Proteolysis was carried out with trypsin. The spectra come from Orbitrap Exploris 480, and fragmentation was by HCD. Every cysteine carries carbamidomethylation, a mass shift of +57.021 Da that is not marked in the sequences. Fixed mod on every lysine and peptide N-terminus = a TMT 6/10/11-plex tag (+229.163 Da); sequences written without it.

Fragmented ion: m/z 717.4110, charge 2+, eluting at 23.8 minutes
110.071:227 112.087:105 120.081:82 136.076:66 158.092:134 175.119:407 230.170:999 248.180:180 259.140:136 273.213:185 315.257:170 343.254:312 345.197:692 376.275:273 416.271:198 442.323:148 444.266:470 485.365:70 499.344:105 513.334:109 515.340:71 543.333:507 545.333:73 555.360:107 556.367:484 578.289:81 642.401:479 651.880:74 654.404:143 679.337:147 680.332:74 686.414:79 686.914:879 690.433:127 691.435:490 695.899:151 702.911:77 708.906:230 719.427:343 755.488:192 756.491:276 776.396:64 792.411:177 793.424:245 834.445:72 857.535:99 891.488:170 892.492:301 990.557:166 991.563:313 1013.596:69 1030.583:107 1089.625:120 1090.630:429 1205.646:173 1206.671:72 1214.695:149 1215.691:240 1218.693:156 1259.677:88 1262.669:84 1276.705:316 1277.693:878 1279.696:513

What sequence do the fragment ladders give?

A neutral mass of 1432.807 Da follows from the precursor at m/z 717.4110 with charge 2+.

Here is the y series, read from the C-terminus and starting from water plus a proton (19.018):
y1 175.119: +156.101 = R
y(n) 578.289: +403.170 = a gap (residues unknown)
y(n) 679.337: +101.048 = T
y(n) 891.488: +212.151 = a gap that may be L/I + V (this step gives no order)
y(n) 990.557: +99.069 = V
y(n) 1089.625: +99.068 = V
Step from the last y ion to MH+: 344.19 = D with the terminal +229.16

b ions: N-terminus first, starting mass one proton (1.007):
b1 345.197: +344.190 = D with the terminal +229.16
b2 444.266: +99.069 = V
b3 543.333: +99.067 = V
b4 642.401: +99.068 = V
b5 755.488: +113.087 = L/I

Partial sequence: DVVVLT(403.170 Da)R. Each L may be isoleucine.

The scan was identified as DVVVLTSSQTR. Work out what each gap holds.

SSQT weighs 403.170, for the gap of 403.170.
The peptide's calculated mass is 1432.809 Da.

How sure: 99%
Fragment assignments: y1 (175.119) | y5 (578.289) | y6 (679.337) | y8 (891.488) | y9 (990.557) | y10 (1089.625) | b1 (345.197) | b2 (444.266) | b3 (543.333) | b4 (642.401) | b5 (755.488) | y1-NH3 (158.092) | y2-NH3 (259.140) | a2 (416.271) | a3 (515.340) | immonium R-NH3 (112.087) | whole tag (230.170)